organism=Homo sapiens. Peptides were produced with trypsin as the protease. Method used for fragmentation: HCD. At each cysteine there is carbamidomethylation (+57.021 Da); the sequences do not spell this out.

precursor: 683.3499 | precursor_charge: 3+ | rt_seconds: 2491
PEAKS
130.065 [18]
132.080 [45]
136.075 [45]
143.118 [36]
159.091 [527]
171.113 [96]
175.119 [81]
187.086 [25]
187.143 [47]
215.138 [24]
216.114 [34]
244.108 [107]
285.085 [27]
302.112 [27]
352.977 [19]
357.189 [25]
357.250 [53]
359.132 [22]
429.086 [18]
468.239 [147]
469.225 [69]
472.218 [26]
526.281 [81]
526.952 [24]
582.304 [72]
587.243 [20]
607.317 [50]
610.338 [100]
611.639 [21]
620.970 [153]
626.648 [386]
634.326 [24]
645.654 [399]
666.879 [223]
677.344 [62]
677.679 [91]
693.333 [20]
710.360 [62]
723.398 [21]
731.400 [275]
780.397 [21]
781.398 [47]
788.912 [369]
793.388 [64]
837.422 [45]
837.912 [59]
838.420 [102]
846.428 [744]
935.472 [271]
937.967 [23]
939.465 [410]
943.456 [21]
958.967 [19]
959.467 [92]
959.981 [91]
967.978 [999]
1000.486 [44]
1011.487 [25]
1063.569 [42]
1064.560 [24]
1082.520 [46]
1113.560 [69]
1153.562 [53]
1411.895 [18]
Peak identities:
175.119,y1 +R
469.225,y3 +YM
582.304,y4 +I
710.360,y5 +Q
781.398,y6 +A
838.420,y7 +G
935.472,y8 +P
468.239,y8++
1063.569,y9 +K
610.338,y10++ +R
666.879,y11++ +L
731.400,y12++ +E
788.912,y13++ +D
846.428,y14++ +D
939.465,y15++ +W
626.648,y15+++
967.978,y16++ +G
645.654,y16+++
171.113,b2 +LG
357.189,b3 +W
472.218,b4 +D
587.243,b5 +D
1113.560,b9
634.326,b11++ +PG
693.333,y5-NH3
780.397,y13-NH3++
837.422,y14-H2O++
837.912,y14-NH3++
958.967,y16-H2O++
959.467,y16-NH3++
143.118,a2
677.344,precursor-H2O+++
677.679,precursor-NH3+++
216.114,int(GW-CO)
244.108,int(GW)
302.112,int(WD)
359.132,int(GWD)
136.075,immonium Y
159.091,immonium W
Hits:
1) LGWDDELRKPGAQIYMR, 0.99
Error: -1.5 ppm | Share of listed intensity explained: 86% | Bonds covered: 15 of 16 | Protein: 5'-AMP-activated protein kinase subunit gamma-3 (PRKAG3, Q9UGI9) | Organism: Homo sapiens | Neutral mass: 2047.028 Da